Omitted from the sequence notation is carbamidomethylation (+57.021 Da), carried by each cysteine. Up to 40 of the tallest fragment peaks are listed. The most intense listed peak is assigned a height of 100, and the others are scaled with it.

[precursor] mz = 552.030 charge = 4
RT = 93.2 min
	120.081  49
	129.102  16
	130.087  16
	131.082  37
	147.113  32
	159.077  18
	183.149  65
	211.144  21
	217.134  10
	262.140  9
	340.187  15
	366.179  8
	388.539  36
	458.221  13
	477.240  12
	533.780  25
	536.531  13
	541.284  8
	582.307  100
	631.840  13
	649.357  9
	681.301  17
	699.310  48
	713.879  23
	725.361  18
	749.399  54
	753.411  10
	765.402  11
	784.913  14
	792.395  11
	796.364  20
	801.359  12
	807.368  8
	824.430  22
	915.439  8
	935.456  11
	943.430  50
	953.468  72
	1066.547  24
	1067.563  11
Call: GFEHLDPFVPIEVGRYSDK
Conf.: very strong, 99%
Modifications: none | Calculated monoisotopic mass: 2204.0902 Da | Protein: Small ribosomal subunit protein mS29 (LOC113496668, A0A7E5VUE2) | Protein's organism: Trichoplusia ni
Peak annotations:
	120.081  49 = imm. F
	129.102  16 = y1-H2O
	130.087  16 = y1-NH3
	131.082  37 = n/a
	147.113  32 = y1
	159.077  18 = n/a
	183.149  65 = PI-CO internal
	211.144  21 = PI internal
	217.134  10 = n/a
	262.140  9 = y2
	340.187  15 = PIE internal
	366.179  8 = HLD internal
	388.539  36 = y10(3+)
	458.221  13 = n/a
	477.240  12 = y8(2+)
	533.780  25 = y9(2+)
	536.531  13 = n/a
	541.284  8 = y14(3+)
	582.307  100 = y10(2+)
	631.840  13 = y11(2+)
	649.357  9 = n/a
	681.301  17 = b6-H2O
	699.310  48 = b6
	713.879  23 = n/a
	725.361  18 = y6
	749.399  54 = n/a
	753.411  10 = n/a
	765.402  11 = n/a
	784.913  14 = n/a
	792.395  11 = n/a
	796.364  20 = b7
	801.359  12 = n/a
	807.368  8 = n/a
	824.430  22 = y7
	915.439  8 = a8
	935.456  11 = y8-H2O
	943.430  50 = b8
	953.468  72 = y8
	1066.547  24 = y9
	1067.563  11 = n/a

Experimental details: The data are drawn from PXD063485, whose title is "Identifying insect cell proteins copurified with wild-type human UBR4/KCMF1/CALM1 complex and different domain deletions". The biological material was derived from Trichoplusia ni. The sample: strain: High Five cells; material: purified recombinant human UBR4/KCMF1/CALM1 complex with copurified insect proteins; extract: HisTrap affinity and size-exclusion purification. Proteolysis was carried out with trypsin. Instrument used: Orbitrap Exploris 480. Fragmentation used: HCD.